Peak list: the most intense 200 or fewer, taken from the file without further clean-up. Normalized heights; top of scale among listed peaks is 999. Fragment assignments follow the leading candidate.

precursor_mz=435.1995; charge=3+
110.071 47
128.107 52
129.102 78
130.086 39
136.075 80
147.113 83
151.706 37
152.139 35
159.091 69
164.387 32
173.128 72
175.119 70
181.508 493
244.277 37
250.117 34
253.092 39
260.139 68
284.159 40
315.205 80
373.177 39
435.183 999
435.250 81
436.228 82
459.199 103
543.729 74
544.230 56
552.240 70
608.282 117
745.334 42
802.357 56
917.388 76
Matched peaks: 175.12 is y_1 +R, 608.28 is y_6, 745.33 is y_7 +H, 373.18 is y_7 2+, 802.36 is y_8 +G, 917.39 is y_9 +D, 459.20 is y_9 2+, 552.24 is y_10 2+ +W, 543.73 is y_10-NH3 2+, 173.13 is a_2, 110.07 is imm. H, 159.09 is imm. W, 544.23 is y_10-NH3 2+ M+1
Best candidate: VTWDGHSGSMAR (very high, 99%)
Mods: none | Calculated mass: 1302.5775 Da | Precursor mass error: -0.6 ppm | Share of listed intensity explained: 27% | Backbone bonds with an ion: 6 of 11 | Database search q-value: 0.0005 | Protein match: Splicing factor 3A subunit 1 (SF3A1, Q15459) | Organism: Homo sapiens

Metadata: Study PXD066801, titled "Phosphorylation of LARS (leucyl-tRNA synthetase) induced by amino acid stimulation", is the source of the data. This one is from Homo sapiens. The sample: strain: HEK293T; material: cells; genotype: overexpression of FLAG-tagged LARS; extract: anti-FLAG affinity purification, in-gel digest of LARS band. Cleaved with trypsin. The instrument in this experiment was Orbitrap Eclipse.